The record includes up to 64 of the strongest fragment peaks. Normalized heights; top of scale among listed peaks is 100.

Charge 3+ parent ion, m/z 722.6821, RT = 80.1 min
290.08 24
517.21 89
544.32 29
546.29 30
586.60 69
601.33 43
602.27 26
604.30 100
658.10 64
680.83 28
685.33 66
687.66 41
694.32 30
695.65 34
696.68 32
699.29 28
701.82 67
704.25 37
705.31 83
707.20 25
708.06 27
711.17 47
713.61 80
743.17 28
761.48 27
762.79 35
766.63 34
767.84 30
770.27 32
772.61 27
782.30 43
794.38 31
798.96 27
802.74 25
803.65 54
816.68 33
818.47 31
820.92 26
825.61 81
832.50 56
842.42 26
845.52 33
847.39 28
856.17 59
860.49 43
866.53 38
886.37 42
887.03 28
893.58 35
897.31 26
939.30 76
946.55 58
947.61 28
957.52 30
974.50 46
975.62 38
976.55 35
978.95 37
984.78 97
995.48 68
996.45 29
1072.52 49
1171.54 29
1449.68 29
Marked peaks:
mz,ion
290.08,y2
517.21,y4
604.30,y5
832.50,y7
995.48,y8
761.48,y14^2
544.32,b6
886.37,b10
957.52,b11
1072.52,b12
1171.54,b13
586.60,b13^2
1449.68,b15
782.30,b16^2
825.61,b17^2
939.30,b19^2
699.29,y6-H2O or b8-NH3
Best match: (+57.02)-GTGGVDTAAVADVYDISNIDR
Confidence in the match: 70%
Measured neutral mass: 2165.024 Da

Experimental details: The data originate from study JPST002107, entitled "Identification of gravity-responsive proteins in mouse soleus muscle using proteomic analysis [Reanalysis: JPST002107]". The origin of the sample is Mus musculus. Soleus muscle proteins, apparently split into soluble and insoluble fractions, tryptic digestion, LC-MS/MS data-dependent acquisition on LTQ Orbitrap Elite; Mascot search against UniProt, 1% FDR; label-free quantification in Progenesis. The protein sample was treated with trypsin for digestion. The instrument in this experiment was LTQ Orbitrap Elite; ions were fragmented by CID. Expect fragment mass errors of up to 0.5 m/z.